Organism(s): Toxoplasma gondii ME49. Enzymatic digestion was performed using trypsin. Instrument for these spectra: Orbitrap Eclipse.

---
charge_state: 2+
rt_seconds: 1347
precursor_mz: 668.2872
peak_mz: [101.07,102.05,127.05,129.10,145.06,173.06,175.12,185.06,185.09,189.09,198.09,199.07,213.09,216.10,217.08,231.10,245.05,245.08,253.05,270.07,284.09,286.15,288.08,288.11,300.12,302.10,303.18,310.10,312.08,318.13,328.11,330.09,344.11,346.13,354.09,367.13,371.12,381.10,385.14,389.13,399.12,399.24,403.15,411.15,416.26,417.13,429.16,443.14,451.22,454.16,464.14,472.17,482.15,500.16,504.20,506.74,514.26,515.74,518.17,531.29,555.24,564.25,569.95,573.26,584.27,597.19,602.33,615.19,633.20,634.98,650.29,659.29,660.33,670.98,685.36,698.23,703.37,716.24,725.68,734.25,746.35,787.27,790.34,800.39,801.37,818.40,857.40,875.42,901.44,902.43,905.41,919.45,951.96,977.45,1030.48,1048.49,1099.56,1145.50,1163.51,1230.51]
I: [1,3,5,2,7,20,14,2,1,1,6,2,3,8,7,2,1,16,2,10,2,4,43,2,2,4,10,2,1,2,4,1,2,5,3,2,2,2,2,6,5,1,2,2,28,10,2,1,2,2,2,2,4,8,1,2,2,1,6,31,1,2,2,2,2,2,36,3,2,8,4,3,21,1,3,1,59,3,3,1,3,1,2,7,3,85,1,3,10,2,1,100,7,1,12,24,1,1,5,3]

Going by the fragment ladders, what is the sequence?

With m/z 668.2872 and charge 2+, the precursor has a neutral mass of 1334.560 Da.

y series | from C-terminus | start H2O + H+ (19.018):
y1 175.12: +156.10 = R
y2 303.18: +128.06 = Q
y3 416.26: +113.08 = L/I
y4 531.29: +115.03 = D
y5 602.33: +71.04 = A
y6 703.37: +101.04 = T
y7 818.40: +115.03 = D
y8 919.45: +101.05 = T
y9 1048.49: +129.04 = E
y10 1163.51: +115.02 = D
Subtract the last y ion from the whole peptide (MH+): 172.06 = a gap that may be D + G (this step gives no order)

Take a proton (1.007) as the start and read the b series from the N-terminus:
b2 173.06: +172.05 = a gap that may be D + G (this step gives no order)
b3 288.08: +115.02 = D
b4 417.13: +129.05 = E
b5 518.17: +101.04 = T
b6 633.20: +115.03 = D
b7 734.25: +101.05 = T

Reading, N- to C-terminus: {172.05}DETDTADLQR (unresolved stretches are given as masses). L is written for L/I.

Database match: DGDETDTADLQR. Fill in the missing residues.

Gap 172.05 -> DG (172.048)
The whole peptide comes to 1334.559 Da, against 1334.560 measured.

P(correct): 0.99
What each peak is: y1 (175.12) | y2 (303.18) | y3 (416.26) | y4 (531.29) | y5 (602.33) | y6 (703.37) | y7 (818.40) | y8 (919.45) | y9 (1048.49) | y10 (1163.51) | b2 (173.06) | b3 (288.08) | b4 (417.13) | b5 (518.17) | b6 (633.20) | b7 (734.25) | y2-NH3 (286.15) | y3-NH3 (399.24) | y4-NH3 (514.26) | y6-H2O (685.36) | y7-H2O (800.39) | y7-NH3 (801.37) | y8-H2O (901.44) | y8-NH3 (902.43) | y8-H2O++ (451.22) | y9-H2O (1030.48) | y9-H2O++ (515.74) | y10-H2O (1145.50) | y10-H2O++ (573.26) | b3-H2O (270.07) | b4-H2O (399.12) | b5-H2O (500.16) | b6-H2O (615.19) | b7-H2O (716.24) | b8-H2O (787.27) | a2 (145.06) | a4 (389.13) | p-H2O++ (659.29) | internal TD-CO (189.09) | internal TD-H2O (199.07) | internal ET-H2O (213.09) | internal TD (217.08) | internal ET (231.10) | internal DE (245.08) | internal GDE-H2O (284.09) | internal TDT-H2O (300.12) | internal GDE (302.10) | internal TDT (318.13) | internal DET-H2O (328.11) | internal DET (346.13) | internal GDET (403.15) | Q immonium (101.07) | E immonium (102.05)